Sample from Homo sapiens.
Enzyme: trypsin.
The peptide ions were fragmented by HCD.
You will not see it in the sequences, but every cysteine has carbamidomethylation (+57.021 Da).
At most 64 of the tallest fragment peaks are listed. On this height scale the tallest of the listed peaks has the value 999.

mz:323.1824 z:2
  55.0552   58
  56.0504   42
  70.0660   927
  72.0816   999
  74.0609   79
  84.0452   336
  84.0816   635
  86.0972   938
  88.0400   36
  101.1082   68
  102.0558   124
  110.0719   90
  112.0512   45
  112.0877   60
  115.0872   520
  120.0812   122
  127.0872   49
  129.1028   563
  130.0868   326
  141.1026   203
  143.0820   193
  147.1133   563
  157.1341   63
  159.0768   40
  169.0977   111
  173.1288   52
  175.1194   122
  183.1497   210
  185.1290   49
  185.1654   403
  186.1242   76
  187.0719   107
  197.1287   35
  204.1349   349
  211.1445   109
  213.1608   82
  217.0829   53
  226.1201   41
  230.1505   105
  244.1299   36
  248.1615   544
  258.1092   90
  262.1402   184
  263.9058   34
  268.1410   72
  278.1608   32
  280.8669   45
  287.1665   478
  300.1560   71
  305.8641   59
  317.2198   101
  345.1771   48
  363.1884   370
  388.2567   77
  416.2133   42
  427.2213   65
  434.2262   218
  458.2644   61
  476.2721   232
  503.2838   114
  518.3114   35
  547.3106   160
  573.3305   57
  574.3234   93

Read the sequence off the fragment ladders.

The uncharged mass of the precursor at m/z 323.1824 (2+) is 644.350 Da.

With water plus a proton (19.018) as the starting point, the y ladder from the C-terminus reads:
y1 147.1133: +128.0955 = K
y2 204.1349: +57.0216 = G
y3 317.2198: +113.0849 = L/I
y4 388.2567: +71.0369 = A
y5 503.2838: +115.0271 = D
y6 574.3234: +71.0396 = A
Delta (MH+ - last y): 71.03 = A

The b series goes from the N-terminus, and its starting value is a proton (1.007):
b2 143.0820: +142.0747 = maybe A + A
b3 258.1092: +115.0272 = D

Record: peptide AADALGK, matched; mass 644.349 Da, calculated. The steps do not tell L from I, so the letters chosen there are not shown by the ladders.

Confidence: secure
Peaks accounted for: [(84.0816, "K-17 immonium"), (86.0972, "L/I immonium"), (88.0400, "D immonium"), (101.1082, "K immonium"), (115.0872, "a(2)"), (129.1028, "y(1)-18"), (130.0868, "y(1)-17"), (143.0820, "b(2)"), (147.1133, "y(1)"), (186.1242, "y(2)-18"), (204.1349, "y(2)"), (258.1092, "b(3)"), (300.1560, "int DAL"), (317.2198, "y(3)"), (388.2567, "y(4)"), (503.2838, "y(5)"), (574.3234, "y(6)")]